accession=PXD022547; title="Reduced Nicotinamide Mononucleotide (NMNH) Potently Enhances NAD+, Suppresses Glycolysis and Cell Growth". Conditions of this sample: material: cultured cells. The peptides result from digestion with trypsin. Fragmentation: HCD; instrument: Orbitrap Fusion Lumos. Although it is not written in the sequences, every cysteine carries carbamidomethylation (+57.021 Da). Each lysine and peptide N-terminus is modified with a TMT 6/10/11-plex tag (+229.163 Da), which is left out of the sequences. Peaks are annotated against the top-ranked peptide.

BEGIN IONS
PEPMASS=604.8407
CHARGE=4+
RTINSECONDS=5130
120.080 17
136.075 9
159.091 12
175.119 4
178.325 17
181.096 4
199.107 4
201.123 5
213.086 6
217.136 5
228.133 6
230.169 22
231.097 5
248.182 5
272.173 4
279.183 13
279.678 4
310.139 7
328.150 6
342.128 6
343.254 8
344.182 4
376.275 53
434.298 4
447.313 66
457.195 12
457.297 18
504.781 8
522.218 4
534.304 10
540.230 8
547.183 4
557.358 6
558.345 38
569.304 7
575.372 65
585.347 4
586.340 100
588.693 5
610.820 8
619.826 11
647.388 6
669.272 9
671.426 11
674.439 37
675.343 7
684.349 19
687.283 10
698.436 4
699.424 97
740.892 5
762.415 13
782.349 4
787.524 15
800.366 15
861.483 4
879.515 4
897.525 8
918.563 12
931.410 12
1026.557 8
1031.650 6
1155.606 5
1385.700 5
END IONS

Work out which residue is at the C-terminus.
K, that is, lysine.

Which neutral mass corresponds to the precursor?
(m/z − 1.00728) × 4 = 2415.334 Da.

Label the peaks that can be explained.
y1	376.275
y2	447.313
y3	575.372
y4	674.439
y5	787.524
y6	918.563
y7	1031.650
b1	343.254
b2	457.297
b3	586.340
b4	699.424
b6	897.525
b8	1155.606
b10	1385.700
y3-H2O	557.358
y3-NH3(2+)	279.678
b6-H2O	879.515
a3	558.345
a4	671.426
internal-PT-H2O	181.096
internal-PT	199.107
internal-TE-H2O	213.086
internal-VQ	228.133
internal-TE	231.097
internal-PTE-H2O	310.139
internal-PTE	328.150
internal-TEI	344.182
internal-PTEE	457.195
internal-PTEETE	687.283
intact tag	230.169

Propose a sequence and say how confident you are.
INELPTEETEIMIVQAK
Probability correct: 99%
Competing matches: none found

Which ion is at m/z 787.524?
m/z 787.524: y5, the last 5 residues (IVQAK), charge 1+.

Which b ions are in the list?
b1, b2, b3, b4, b6, b8 and b10.